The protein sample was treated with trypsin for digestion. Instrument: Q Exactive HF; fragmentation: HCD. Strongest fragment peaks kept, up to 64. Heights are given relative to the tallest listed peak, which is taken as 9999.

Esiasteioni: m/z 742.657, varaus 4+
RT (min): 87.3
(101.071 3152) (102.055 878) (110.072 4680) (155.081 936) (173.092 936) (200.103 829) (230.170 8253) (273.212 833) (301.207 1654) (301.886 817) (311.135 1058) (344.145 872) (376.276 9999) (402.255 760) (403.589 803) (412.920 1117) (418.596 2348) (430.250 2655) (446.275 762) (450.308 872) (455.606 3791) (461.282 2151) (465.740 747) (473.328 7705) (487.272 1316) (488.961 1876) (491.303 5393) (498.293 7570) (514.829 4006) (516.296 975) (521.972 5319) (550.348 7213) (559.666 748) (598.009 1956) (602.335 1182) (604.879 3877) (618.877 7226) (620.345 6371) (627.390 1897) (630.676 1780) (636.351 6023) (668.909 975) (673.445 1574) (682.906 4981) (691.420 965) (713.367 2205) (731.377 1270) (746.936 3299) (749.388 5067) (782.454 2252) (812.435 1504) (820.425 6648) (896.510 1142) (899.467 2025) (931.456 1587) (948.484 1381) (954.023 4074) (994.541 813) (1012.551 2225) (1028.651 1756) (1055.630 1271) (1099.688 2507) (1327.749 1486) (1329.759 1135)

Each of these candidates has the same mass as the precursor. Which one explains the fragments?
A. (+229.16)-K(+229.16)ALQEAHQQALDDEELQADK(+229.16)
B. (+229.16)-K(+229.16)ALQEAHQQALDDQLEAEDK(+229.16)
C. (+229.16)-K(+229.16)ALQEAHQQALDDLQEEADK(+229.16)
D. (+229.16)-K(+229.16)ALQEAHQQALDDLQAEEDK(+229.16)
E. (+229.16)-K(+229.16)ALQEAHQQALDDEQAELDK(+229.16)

D. Count the b and y ions that match: 20 for A, 22 for B, 22 for C, 24 for D and 20 for E.

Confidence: very strong
Fragment ions:
y1 376.276
tag ion 230.170
b9^3+ 498.293
b7^2+ 618.877
b6^2+ 550.348
y5 820.425
y3 620.345
b13^3+ 636.351
y2 491.303
b10^3+ 521.972
y4 749.388
b8^2+ 682.906
H immonium 110.072
b13^2+ 954.023
b5^2+ 514.829
b8^3+ 455.606
b9^2+ 746.936
Q immonium 101.071
b6 1099.688
b10^2+ 782.454
b12^3+ 598.009
b5 1028.651
y6-NH3 931.456
y6 948.484
y4-H2O 731.377
y3-H2O 602.335
b12^2+ 896.510
b7^3+ 412.920
E immonium 102.055
internal-LDD 344.145
b4^2+ 450.308
internal-QA 200.103
b11^3+ 559.666
y6-H2O^2+ 465.740
Probable co-eluting peptide: (+229.16)-AEGPEVSLPK(+229.16), charge 2, m/z 742.94; its peaks: b2 430.250, y2 473.328, b3 487.272, y4 673.445, b5 713.367, b6 812.435, b7 899.467, b8 1012.551, y8 1055.630